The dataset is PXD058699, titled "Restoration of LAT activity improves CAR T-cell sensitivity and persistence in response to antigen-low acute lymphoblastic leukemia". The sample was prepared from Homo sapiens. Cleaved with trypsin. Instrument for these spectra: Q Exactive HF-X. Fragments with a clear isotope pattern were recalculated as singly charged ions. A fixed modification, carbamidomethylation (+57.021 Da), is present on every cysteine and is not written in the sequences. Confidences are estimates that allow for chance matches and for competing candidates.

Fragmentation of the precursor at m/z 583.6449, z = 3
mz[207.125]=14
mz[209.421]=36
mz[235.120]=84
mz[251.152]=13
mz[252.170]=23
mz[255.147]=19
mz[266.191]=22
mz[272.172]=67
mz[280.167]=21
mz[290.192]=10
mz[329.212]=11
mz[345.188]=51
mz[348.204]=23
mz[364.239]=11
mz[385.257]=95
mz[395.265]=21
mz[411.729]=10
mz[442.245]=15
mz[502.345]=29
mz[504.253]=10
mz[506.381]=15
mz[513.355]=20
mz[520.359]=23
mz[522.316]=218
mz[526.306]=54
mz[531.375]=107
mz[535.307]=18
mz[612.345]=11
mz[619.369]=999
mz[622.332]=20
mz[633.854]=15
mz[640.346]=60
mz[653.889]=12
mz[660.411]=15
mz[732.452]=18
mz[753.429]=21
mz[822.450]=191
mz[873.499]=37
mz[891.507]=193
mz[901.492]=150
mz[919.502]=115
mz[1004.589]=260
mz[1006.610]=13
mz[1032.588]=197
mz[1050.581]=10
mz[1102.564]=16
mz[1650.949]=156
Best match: STRPPTLS(+79.97)PIPHIPR, 99%
Mods: phosphorylation on S8 | Formula: C75H126N23O23P | Error: -0.3 ppm | Source protein: Retinoblastoma-associated protein (RB1, P06400) | Position in protein: 773-787 | Species: Homo sapiens | Precursor neutral mass: 1747.913 Da | Termini: one end was not made by the enzyme | Residues the ladder does not order: S1-R3, P5-T6, S8-P9, P14-R15
Identified fragments:
mz,ion
207.125,int. PH-CO
235.120,int. PH
251.152,int. HI
255.147,y2-NH3
272.172,y2
345.188,b3
348.204,int. IPH
385.257,y3
411.729,b8-H3PO4 2+
442.245,b4
522.316,y4
612.345,a6
619.369,y5
622.332,b6-H2O
633.854,b12-H3PO4 2+
640.346,b6
653.889,y12-H3PO4 2+
732.452,y6
753.429,b7
822.450,b8-H3PO4
919.502,b9-H3PO4
1032.588,b10-H3PO4